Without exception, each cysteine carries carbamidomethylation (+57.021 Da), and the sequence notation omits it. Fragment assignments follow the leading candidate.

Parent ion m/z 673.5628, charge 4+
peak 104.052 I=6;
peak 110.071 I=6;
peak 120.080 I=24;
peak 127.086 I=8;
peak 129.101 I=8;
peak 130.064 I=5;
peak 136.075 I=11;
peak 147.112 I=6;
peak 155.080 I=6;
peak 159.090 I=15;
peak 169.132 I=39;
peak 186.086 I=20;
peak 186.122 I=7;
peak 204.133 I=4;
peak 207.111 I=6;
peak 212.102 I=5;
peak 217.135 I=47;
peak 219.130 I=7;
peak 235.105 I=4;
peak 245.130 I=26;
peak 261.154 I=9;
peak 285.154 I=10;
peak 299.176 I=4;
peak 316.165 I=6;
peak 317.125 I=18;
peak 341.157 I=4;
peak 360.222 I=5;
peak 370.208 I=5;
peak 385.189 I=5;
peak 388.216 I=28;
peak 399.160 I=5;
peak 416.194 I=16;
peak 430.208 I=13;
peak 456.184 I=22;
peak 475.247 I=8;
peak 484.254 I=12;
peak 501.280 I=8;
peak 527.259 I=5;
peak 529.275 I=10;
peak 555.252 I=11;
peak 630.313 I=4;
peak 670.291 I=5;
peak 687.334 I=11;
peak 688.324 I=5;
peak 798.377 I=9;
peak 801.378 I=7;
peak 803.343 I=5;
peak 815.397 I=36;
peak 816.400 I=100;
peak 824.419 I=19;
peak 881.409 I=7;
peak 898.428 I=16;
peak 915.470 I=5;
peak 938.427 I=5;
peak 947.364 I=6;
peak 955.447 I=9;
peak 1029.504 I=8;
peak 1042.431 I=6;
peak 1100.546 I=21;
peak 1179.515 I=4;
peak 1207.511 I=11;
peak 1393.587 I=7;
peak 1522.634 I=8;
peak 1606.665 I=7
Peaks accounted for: y4+ 388.216, Imm-F 120.080, y10+ 898.428, Imm-W 159.090, y8+ 687.334, b12+ 1207.511, y11+ 955.447, b14+ 1522.634, y1-H2O+ 129.101, b13+ 1393.587, b15-NH3+ 1606.665, y2-H2O+ 186.122, y10-NH3+ 881.409, y9+ 801.378, Imm-H 110.071, b10+ 947.364, b11-H2O+ 1042.431, y1+ 147.112, y11-NH3+ 938.427, y4-H2O+ 370.208, b15-H2O++ 803.343, y7+ 630.313, y2+ 204.133, a12+ 1179.515
Shortlist:
#1 NN[Deamidated]GGGHANHSLFWETIGPNGGGQPSGK, 0.75
#2 N[Deamidated]NGGGHANHSLFWETIGPNGGGQPSGK, 0.15
#3 NNGGGHAN[Deamidated]HSLFWETIGPNGGGQPSGK, 0.05
Precursor neutral mass: 2690.222 Da

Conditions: The peptides come from proteins digested with trypsin. The spectra were recorded on Q Exactive. The peak lists were processed by MaxQuant, which moves fragments of known charge to their 1+ m/z.